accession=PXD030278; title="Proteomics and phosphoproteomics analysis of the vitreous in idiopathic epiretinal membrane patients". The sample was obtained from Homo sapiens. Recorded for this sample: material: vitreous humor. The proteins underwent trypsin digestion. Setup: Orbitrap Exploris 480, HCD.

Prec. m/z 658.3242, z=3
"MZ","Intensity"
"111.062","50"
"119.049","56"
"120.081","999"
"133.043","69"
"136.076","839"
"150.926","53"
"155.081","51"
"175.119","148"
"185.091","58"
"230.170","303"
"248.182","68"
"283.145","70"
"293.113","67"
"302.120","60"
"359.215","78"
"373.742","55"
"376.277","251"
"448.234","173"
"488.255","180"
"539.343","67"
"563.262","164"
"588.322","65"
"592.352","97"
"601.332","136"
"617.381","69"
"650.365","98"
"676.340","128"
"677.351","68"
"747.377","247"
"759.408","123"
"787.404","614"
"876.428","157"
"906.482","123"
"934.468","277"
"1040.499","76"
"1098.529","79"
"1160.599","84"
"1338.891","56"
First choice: (tmt)-EQ(deam)LGEFYEALDC(cam)LR - very strong, 99%
Modifications: a TMT 6/10/11-plex tag on the N-terminus, deamidation on Q2 and carbamidomethylation on C12; Molecular formula: C84[13C]4H134N19[15N]O29S; Monoisotopic mass: 1971.9451 Da; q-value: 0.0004; Source protein: Alpha-1-acid glycoprotein 1 (ORM1, P02763); Position in protein: 154-167; Species: Homo sapiens
Annotated peaks:
Imm-F 120.081
Imm-C(cam) 133.043
Imm-Y 136.076
y1 175.119
intact tag 230.170
int(YE) 293.113
b1 359.215
y3 448.234
b2 488.255
y4 563.262
b3 601.332
y5 676.340
y6 747.377
a5 759.408
b5 787.404
y7 876.428
a6 906.482
b6 934.468